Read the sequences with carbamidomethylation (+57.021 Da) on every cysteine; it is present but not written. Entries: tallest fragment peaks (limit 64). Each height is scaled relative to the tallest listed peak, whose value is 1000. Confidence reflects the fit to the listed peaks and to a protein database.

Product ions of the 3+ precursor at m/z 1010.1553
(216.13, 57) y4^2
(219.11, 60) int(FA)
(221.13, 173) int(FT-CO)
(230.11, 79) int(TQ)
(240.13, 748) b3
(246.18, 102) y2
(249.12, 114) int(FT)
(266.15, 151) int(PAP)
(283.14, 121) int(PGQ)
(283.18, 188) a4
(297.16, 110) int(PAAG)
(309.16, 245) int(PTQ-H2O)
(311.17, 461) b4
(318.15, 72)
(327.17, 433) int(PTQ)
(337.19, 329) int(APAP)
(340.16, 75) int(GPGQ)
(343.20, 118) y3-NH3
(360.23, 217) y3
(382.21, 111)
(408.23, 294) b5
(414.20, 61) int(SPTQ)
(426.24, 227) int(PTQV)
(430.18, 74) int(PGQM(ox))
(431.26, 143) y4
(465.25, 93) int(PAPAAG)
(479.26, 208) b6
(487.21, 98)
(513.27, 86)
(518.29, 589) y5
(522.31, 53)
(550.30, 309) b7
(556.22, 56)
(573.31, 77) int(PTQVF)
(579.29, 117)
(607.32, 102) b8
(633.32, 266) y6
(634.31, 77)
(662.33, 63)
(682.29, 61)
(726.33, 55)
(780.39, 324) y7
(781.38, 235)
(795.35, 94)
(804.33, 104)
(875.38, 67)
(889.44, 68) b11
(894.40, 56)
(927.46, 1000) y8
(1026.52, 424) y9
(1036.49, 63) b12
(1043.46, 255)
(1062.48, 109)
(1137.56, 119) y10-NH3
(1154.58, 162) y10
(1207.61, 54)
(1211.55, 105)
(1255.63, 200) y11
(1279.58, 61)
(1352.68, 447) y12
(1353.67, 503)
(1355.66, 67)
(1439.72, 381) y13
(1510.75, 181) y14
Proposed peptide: AAPAPAAGPGQM(ox)SFTFASPTQVFFDSANVK, probability 60% / AAPAPAAGP(ox)GQMSFTFASPTQVFFDSANVK, probability 40%
Localization is not certain.
Protein: ATP synthase F(1) complex subunit delta, mitochondrial (Atp5f1d, Q9D3D9)
Position in protein: 27-56
Observed mass: 3027.444 Da

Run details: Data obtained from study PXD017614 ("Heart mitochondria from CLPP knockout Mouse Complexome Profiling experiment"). Sample organism: Mus musculus. Conditions of this sample: material: heart mitochondria; extract: digitonin, BN-PAGE gel slices. Proteolytic enzyme: trypsin. Data were collected on Q Exactive. Processing: isotope clusters collapsed and converted to charge 1; other peaks left as measured.